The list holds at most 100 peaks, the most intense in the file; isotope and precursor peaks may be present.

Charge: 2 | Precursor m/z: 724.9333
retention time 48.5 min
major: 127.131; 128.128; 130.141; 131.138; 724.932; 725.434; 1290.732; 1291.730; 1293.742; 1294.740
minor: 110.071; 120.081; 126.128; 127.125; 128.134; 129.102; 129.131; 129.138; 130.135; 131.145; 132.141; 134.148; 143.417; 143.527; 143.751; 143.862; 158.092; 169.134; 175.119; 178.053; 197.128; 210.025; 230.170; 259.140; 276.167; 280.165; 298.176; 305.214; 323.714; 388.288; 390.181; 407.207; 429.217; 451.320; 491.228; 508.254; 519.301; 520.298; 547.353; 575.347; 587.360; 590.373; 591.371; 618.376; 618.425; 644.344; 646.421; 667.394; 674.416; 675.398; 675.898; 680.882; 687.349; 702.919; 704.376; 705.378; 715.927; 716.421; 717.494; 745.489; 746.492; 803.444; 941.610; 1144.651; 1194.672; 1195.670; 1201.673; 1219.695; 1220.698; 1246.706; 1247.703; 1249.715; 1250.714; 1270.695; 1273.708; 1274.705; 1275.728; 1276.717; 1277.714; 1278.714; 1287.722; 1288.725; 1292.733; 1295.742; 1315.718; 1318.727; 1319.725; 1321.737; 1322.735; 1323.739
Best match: VNK(tmtpro)VPVTMTR (very high, 99%)
Mods: a TMTpro tag on K3
Chemical formula: C57[13C]7H114N16[15N]2O17S
Theoretical neutral mass: 1447.8506 Da
Error: +1.0 ppm
Explained intensity: 58%
Residues the ladder does not order: P5-V6
Interpreted peaks:
126.128  reporter ion
127.125  reporter ion
127.131  reporter ion
128.128  reporter ion
128.134  reporter ion
129.131  reporter ion
129.138  reporter ion
130.135  reporter ion
130.141  reporter ion
131.138  reporter ion
131.145  reporter ion
132.141  reporter ion
134.148  reporter ion
158.092  y1-NH3
175.119  y1
259.140  y2-NH3
276.167  y2
280.165  int. PVT-H2O
298.176  int. PVT
305.214  intact tag
390.181  y3-NH3
407.207  y3
429.217  int. PVTM
491.228  y4-NH3
508.254  y4
618.376  y8++
618.425  a3
646.421  b3
675.398  y9++
675.898  y9++ M+1
687.349  y6-NH3
704.376  y6
705.378  y6 M+1
715.927  precursor-H2O++
716.421  precursor-NH3++
717.494  a4
724.932  precursor++
725.434  precursor++ M+1
745.489  b4
746.492  b4 M+1
803.444  y7
941.610  b6

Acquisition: The study's record names Acyrthosiphon pisum and Mus musculus. Recorded for this sample: material: tissue membrane protein fraction (pooled TMT mix of six tissues); tmt channels: kidney, heart, brain, liver, brown adipose tissue, white adipose tissue (2 replicates each), tissue mixture; extract: SDC-ACE enriched de-palmitoylated peptides; method: TMTpro labelling, high pH RP fractionation, Orbitrap Exploris 480, HCD; fraction: high pH fraction 05. The sample was digested using trypsin. Method used for fragmentation: HCD.